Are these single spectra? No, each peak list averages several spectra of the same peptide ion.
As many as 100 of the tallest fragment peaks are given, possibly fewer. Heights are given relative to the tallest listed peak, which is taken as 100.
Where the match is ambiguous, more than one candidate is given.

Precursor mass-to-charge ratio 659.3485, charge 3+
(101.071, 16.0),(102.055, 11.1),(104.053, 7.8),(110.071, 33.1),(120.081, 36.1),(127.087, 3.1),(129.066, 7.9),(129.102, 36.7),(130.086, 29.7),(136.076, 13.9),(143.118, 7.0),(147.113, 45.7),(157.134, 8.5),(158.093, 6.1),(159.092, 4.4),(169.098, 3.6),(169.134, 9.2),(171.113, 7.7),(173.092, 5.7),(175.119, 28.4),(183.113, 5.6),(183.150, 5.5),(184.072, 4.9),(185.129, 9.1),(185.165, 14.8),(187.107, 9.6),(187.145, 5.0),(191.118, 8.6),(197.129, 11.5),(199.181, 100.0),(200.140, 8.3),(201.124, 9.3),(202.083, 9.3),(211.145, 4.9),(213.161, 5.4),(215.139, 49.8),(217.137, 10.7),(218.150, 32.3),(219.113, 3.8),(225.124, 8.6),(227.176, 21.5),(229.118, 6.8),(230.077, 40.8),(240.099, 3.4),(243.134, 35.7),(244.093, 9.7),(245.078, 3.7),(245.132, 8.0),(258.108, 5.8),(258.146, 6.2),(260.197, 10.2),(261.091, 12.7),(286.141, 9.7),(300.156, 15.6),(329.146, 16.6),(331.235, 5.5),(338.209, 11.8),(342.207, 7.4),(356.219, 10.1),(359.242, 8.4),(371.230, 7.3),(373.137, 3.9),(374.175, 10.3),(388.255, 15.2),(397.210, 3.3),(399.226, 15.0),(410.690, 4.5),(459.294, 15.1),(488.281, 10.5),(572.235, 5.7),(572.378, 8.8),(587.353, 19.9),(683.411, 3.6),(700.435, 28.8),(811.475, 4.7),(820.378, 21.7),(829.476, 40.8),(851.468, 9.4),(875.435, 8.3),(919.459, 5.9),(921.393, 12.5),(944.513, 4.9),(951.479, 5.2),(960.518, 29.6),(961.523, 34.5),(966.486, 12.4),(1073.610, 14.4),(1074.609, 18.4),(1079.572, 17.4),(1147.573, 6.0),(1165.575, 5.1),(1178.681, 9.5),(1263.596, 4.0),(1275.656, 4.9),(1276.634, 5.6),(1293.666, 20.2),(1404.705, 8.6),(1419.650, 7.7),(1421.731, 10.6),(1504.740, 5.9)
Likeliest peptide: LINDVQDVLDEQLAGLAK, carrying a sodium ion in place of a proton (+21.982 Da) at an undetermined site
Certainty: near certain, 99%
Other candidates: none
From protein: PEP-dependent dihydroxyacetone kinase, dihydroxyacetone-binding subunit DhaK (dhaK, P76015)
Matched peaks:
* 101.071 = imm. Q
* 102.055 = imm. E
* 129.102 = y1-H2O
* 130.086 = y1-NH3
* 147.113 = y1
* 199.181 = a2
* 200.140 = y2-H2O
* 201.124 = y2-NH3
* 218.150 = y2
* 227.176 = b2
* 329.146 = internal NDV
* 331.235 = y3
* 342.207 = y7-NH3++
* 371.230 = y4-NH3
* 373.137 = internal DEQ
* 388.255 = y4
* 459.294 = y5
* 572.378 = y6
* 683.411 = y7-NH3
* 700.435 = y7
* 811.475 = y8-H2O
* 820.378 = b7
* 829.476 = y8
* 875.435 = y16++
* 919.459 = b8
* 944.513 = y9
* 1147.573 = b10
* 1275.656 = y12-H2O
* 1293.666 = y12
* 1421.731 = y13

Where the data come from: Origin (species): Escherichia coli. Dissociation method: HCD.